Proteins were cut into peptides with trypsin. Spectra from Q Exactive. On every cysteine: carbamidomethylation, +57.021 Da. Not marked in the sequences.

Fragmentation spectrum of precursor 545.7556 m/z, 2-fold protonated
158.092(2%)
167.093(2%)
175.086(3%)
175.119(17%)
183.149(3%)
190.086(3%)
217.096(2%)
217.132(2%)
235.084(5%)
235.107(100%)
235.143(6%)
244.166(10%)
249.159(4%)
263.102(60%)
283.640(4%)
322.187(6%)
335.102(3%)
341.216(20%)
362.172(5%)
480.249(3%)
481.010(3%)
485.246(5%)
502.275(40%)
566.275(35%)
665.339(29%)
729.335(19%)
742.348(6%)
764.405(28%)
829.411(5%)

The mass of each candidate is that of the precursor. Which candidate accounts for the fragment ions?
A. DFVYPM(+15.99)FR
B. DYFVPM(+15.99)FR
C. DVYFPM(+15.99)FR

Answer: A
Count the b and y ions that match: 7 for A, 5 for B and 4 for C.

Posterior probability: 99%
Peak identities: {"175.119": "y1 +R", "322.187": "y2 +F", "566.275": "y4 +PM(+15.99)", "283.640": "y4(2+)", "729.335": "y5 +Y", "263.102": "b2 +DF", "362.172": "b3 +V", "158.092": "y1-NH3", "502.275": "y4-CH4SO", "665.339": "y5-CH4SO", "764.405": "y6-CH4SO", "235.107": "a2"}